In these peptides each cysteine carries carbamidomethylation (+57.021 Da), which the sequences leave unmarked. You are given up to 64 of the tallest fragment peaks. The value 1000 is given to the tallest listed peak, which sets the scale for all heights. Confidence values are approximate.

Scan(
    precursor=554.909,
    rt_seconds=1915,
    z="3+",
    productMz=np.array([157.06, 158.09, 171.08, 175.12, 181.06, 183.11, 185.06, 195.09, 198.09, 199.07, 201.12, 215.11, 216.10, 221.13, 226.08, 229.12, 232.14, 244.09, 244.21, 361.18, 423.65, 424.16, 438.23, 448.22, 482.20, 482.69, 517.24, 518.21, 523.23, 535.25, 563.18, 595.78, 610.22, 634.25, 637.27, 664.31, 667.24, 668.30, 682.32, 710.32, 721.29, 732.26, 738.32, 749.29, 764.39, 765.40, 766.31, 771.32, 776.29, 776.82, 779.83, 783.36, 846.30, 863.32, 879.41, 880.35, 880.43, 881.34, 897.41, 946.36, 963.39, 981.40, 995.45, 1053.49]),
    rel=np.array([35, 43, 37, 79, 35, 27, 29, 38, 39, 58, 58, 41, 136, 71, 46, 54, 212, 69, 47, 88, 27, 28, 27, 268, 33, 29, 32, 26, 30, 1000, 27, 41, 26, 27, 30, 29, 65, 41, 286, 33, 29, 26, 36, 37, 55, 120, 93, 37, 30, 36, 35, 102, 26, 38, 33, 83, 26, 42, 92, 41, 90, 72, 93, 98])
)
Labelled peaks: 175.12 is y1+ +R, 232.14 is y2+ +G, 361.18 is y3+ +E, 448.22 is y4+ +S, 535.25 is y5+ +S, 682.32 is y6+ +F, 783.36 is y7+ +T, 897.41 is y8+ +N, 1053.49 is y10+ +GV, 595.78 is y11++ +H, 710.32 is y13++ +ND, 244.09 is b2+ +NE, 610.22 is b5+ +NDH, 667.24 is b6+ +G, 766.31 is b7+ +V, 880.35 is b8+ +N, 981.40 is b9+ +T, 158.09 is y1-NH3+, 215.11 is y2-NH3+, 517.24 is y5-H2O+, 664.31 is y6-H2O+, 226.08 is b2-H2O+, 749.29 is b7-NH3+, 863.32 is b8-NH3+, 963.39 is b9-H2O+, 482.20 is b9-H2O++, 482.69 is b9-NH3++, 216.10 is a2+, 738.32 is a7+, 195.09 is int. HG, 424.16 is int. NDHG
ID: NENDHGVNTFSSEGR, 99%
Formula: C66H99N23O28; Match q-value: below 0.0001; Species: Entamoeba histolytica; Observed mass: 1661.705 Da

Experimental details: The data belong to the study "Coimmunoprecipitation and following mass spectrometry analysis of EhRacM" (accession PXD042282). This sample is of Entamoeba histolytica HM-1:IMSS origin. Recorded for this sample: strain: HM-1:IMSS; material: trophozoites; genotype: empty vector (pEhEx-HA mock); treatment: DSP crosslinking; medium: BIS medium; extract: anti-HA co-immunoprecipitation eluate. Digestion enzyme: trypsin. The measurements were made on Orbitrap Fusion Lumos.